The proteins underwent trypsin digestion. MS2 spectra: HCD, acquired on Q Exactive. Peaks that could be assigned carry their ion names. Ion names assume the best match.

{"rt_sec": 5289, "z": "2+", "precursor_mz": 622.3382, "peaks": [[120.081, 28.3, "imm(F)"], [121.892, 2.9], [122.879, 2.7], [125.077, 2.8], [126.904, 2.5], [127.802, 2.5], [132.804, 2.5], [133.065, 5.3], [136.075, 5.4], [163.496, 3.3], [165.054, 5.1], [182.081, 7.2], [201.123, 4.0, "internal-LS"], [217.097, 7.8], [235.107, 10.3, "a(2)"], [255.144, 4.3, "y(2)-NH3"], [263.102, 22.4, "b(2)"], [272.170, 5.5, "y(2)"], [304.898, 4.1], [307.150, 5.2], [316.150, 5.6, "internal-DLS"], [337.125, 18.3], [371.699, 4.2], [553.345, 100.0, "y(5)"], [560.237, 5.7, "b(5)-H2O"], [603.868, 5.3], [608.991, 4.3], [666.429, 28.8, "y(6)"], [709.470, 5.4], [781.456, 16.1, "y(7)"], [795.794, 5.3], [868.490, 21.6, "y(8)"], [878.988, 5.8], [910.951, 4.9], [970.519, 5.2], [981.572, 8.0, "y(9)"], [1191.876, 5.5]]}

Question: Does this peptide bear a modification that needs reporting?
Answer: No modifications to list.

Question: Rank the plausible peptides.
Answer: FDLSDIPLAPR
Certainty: 99%